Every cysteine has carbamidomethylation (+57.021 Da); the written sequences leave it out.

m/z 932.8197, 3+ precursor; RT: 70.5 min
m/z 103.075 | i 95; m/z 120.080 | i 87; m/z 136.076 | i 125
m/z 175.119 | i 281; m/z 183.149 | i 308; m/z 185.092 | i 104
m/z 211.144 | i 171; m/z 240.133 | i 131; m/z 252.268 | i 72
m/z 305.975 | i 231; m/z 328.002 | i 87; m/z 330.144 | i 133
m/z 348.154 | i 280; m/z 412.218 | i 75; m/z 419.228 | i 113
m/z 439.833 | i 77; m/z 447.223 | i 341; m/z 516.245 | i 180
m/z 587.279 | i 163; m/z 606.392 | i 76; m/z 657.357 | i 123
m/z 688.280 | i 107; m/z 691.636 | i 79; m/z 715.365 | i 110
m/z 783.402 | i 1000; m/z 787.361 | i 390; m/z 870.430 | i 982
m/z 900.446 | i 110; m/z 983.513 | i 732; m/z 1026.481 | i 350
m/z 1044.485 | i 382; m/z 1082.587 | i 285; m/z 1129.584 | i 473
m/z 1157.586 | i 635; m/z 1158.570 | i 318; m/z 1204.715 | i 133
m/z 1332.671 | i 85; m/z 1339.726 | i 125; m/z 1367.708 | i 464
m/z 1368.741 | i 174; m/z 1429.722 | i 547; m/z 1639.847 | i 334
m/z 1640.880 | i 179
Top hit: DSREEAVLGSIPLPSYVISPVAPEDR, almost certain, 99%
Modifications: none
Explained intensity: 83%
Bond coverage: 14 of 25
Protein match: Pleckstrin homology domain-containing family A member 7 (PLEKHA7, Q6IQ23)
Location: 199-224
Organism: Homo sapiens
Order taken from the database: D1-A6, G9-S10, P12-L13, S15-Y16, P20-V21, P23-D25
Annotated peaks: imm(Y) = 136.076, y1+ = 175.119, int. IP-CO = 183.149, int. PS = 185.092, int. IP = 211.144, int. PSY-H2O = 330.144, int. PSY = 348.154, int. PSYV = 447.223, y4+ = 516.245, y5+ = 587.279, int. PLPSYV = 657.357, b6+ = 688.280, y13++ = 715.365, y7+ = 783.402, b7+ = 787.361, y8+ = 870.430, b8+ = 900.446, y9+ = 983.513, b10-H2O+ = 1026.481, b10+ = 1044.485, y10+ = 1082.587, a11+ = 1129.584, b11+ = 1157.586, y12+ = 1332.671, a13+ = 1339.726, b13+ = 1367.708, y13+ = 1429.722, y15+ = 1639.847

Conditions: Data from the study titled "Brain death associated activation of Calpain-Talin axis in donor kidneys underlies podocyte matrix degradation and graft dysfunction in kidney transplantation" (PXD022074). Species of origin: Homo sapiens. Conditions of this sample: run type: fraction series; material: kidney cortex biopsy, pooled; fraction: gel slice 06. The proteins underwent trypsin digestion. Instrument used: Q Exactive HF.